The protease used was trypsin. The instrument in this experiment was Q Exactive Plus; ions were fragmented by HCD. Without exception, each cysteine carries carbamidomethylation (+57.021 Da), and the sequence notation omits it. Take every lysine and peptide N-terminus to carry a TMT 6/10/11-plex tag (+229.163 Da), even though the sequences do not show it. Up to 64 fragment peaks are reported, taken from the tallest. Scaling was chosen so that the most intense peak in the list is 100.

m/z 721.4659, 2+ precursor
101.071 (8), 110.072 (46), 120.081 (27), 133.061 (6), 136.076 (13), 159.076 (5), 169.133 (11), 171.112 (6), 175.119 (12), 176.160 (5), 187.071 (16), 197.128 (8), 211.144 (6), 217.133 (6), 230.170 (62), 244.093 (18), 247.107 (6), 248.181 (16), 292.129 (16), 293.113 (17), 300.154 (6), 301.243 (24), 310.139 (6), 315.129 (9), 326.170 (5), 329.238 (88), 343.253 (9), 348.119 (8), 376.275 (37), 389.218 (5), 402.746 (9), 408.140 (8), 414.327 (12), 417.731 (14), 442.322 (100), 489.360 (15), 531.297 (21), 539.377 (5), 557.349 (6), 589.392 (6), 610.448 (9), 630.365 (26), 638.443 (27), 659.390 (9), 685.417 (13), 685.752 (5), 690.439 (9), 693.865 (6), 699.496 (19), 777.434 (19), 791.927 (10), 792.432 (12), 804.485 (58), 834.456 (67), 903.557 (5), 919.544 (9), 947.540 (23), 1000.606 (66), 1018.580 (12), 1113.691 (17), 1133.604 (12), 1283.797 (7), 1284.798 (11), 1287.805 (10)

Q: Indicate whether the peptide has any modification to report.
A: No, none to report.

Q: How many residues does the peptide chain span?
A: Its length is 9 residues.

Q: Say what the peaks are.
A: 376.275 = y1 +K, 489.360 = y2 +L, 804.485 = y5 +PSM, 402.746 = y5^2+, 903.557 = y6 +V, 1000.606 = y7 +P, 1113.691 = y8 +L, 557.349 = y8^2+, 329.238 = b1 +V, 442.322 = b2 +L, 539.377 = b3 +P, 638.443 = b4 +V, 301.243 = a1, 414.327 = a2, 610.448 = a4, 169.133 = internal PV-CO, 197.128 = internal PV, 211.144 = internal LP, 230.170 = whole tag

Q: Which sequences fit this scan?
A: VLPVPSMLK
Reliability: 99%

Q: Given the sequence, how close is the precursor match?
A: The mass error is +2.0 ppm, as the calculated m/z is 721.4645.

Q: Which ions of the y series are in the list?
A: y1, y2, y5, y6, y7 and y8.

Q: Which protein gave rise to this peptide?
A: protein-glutamate O-methyltransferase (DQK91_07220, A0A6P1ZMJ7), residues 160 to 168.